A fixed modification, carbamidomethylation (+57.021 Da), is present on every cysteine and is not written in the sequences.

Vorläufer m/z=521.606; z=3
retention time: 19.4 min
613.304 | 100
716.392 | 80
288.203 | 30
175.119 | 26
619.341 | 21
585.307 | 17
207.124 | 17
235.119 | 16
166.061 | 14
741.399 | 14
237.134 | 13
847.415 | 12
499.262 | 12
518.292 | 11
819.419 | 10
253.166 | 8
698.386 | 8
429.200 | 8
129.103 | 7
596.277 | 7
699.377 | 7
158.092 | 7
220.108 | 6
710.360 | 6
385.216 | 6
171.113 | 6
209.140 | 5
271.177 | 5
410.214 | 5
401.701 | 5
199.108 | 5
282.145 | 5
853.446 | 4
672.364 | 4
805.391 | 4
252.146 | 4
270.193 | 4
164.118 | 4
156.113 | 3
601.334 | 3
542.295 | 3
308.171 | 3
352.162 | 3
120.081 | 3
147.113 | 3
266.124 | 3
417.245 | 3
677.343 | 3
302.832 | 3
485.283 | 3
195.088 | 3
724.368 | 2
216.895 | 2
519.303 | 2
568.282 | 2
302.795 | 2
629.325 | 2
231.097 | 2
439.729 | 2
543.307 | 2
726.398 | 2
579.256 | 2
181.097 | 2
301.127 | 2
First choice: LRDNNPHPTTELR
Confidence: confident, 99%
Formula: C65H107N23O22 | Bond coverage: 11 of 12 | Species: Proteus mirabilis
Peak assignments:
613.304 | 100 [b5]
716.392 | 80 [y6]
288.203 | 30 [y2]
175.119 | 26 [y1]
619.341 | 21 [y5]
585.307 | 17 [a5]
207.124 | 17 [internal-PH-CO]
235.119 | 16 [internal-PH]
166.061 | 14 [unknown]
741.399 | 14 [unknown]
237.134 | 13 [unknown]
847.415 | 12 [b7]
499.262 | 12 [b4]
518.292 | 11 [y4]
819.419 | 10 [a7]
253.166 | 8 [b2-NH3]
698.386 | 8 [y6-H2O]
429.200 | 8 [internal-PTTE]
129.103 | 7 [unknown]
596.277 | 7 [b5-NH3]
699.377 | 7 [unknown]
158.092 | 7 [y1-NH3]
220.108 | 6 [unknown]
710.360 | 6 [b6]
385.216 | 6 [b3]
171.113 | 6 [internal-PT-CO]
209.140 | 5 [unknown]
271.177 | 5 [y2-NH3]
410.214 | 5 [unknown]
401.701 | 5 [unknown]
199.108 | 5 [internal-PT]
282.145 | 5 [unknown]
853.446 | 4 [y7]
672.364 | 4 [unknown]
805.391 | 4 [unknown]
252.146 | 4 [unknown]
270.193 | 4 [b2]
164.118 | 4 [unknown]
156.113 | 3 [unknown]
601.334 | 3 [y5-H2O]
542.295 | 3 [unknown]
308.171 | 3 [unknown]
352.162 | 3 [unknown]
120.081 | 3 [unknown]
147.113 | 3 [unknown]
266.124 | 3 [unknown]
417.245 | 3 [y3]
677.343 | 3 [unknown]
302.832 | 3 [unknown]
485.283 | 3 [unknown]
195.088 | 3 [unknown]
724.368 | 2 [unknown]
216.895 | 2 [unknown]
519.303 | 2 [unknown]
568.282 | 2 [unknown]
302.795 | 2 [unknown]
629.325 | 2 [unknown]
231.097 | 2 [internal-TE]
439.729 | 2 [unknown]
543.307 | 2 [unknown]
726.398 | 2 [unknown]
579.256 | 2 [unknown]
181.097 | 2 [internal-PT-H2O]
301.127 | 2 [unknown]

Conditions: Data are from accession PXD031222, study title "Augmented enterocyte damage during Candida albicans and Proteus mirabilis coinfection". The study's record names Candida albicans and Proteus mirabilis HI4320. Experimental condition: strain: HI4320; medium: KBM cell culture medium; treatment: none (unconditioned medium); time: 5 h. Peptides were produced with trypsin as the protease. For these measurements the instrument was Q Exactive HF.